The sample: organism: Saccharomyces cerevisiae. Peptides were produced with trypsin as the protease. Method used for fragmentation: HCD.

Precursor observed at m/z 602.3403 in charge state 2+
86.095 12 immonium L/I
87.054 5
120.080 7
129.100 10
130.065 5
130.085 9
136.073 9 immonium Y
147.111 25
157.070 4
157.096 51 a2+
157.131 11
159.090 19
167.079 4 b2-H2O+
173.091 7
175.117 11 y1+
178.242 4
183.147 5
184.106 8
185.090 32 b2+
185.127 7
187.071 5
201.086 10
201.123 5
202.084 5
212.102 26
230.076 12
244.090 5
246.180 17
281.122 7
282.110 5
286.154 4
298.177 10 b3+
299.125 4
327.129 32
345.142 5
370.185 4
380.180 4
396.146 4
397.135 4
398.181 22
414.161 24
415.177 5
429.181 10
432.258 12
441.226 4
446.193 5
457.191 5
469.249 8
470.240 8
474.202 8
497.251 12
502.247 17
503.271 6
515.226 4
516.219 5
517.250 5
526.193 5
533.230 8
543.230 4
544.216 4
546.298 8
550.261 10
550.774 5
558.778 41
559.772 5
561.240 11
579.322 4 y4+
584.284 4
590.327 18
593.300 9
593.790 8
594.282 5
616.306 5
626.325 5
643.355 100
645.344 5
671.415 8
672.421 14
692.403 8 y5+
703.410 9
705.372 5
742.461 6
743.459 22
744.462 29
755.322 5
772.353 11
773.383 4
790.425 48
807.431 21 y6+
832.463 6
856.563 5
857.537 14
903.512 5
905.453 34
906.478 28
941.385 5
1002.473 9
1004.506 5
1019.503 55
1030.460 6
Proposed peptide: SPLVDLYIQR (prob. 98%)
Elemental formula: C55H90N14O16 | Theoretical neutral mass: 1202.6659 Da | Explained intensity: 14% | Bond coverage: 6 of 9 | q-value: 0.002 | Residues whose order the peaks leave open: S1-P2, Y7-Q9